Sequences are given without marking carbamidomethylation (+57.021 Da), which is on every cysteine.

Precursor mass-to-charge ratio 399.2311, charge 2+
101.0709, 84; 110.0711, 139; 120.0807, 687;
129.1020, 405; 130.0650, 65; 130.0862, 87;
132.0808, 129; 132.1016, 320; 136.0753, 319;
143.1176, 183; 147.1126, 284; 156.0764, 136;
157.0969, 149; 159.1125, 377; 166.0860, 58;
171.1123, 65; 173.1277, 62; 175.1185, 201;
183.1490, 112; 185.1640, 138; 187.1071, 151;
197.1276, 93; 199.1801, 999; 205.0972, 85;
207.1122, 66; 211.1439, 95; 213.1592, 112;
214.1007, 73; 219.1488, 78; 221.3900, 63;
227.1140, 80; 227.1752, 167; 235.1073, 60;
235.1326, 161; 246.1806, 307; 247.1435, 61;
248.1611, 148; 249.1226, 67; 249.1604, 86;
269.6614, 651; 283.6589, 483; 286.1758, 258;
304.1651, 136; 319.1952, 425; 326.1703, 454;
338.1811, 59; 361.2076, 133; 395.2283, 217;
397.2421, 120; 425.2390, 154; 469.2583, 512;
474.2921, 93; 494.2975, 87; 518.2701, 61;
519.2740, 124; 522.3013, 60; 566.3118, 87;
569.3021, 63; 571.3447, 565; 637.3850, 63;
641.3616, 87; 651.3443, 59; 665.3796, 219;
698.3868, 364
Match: VGFVFTK, 99%
PTMs: none | Elemental formula: C40H60N8O9 | Monoisotopic mass: 796.4483 Da | Backbone bonds with an ion: 6 of 6 | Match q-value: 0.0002 | Neutral mass: 796.448 Da
Assignments: 120.0807 [immonium F] | 129.1020 [a2] | 130.0862 [y1-NH3] | 147.1126 [y1] | 157.0969 [b2] | 248.1611 [y2] | 304.1651 [b3] | 395.2283 [y3] | 494.2975 [y4] | 641.3616 [y5] | 651.3443 [b6] | 698.3868 [y6]

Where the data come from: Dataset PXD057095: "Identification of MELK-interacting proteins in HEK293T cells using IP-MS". This one is from Homo sapiens. Conditions of this sample: strain: HEK293T; material: cell lysate; extract: anti-FLAG immunoprecipitate, 3×FLAG peptide eluate; time: 48 h after transfection. The peptides come from proteins digested with trypsin. Data were collected with HCD fragmentation on Q Exactive HF.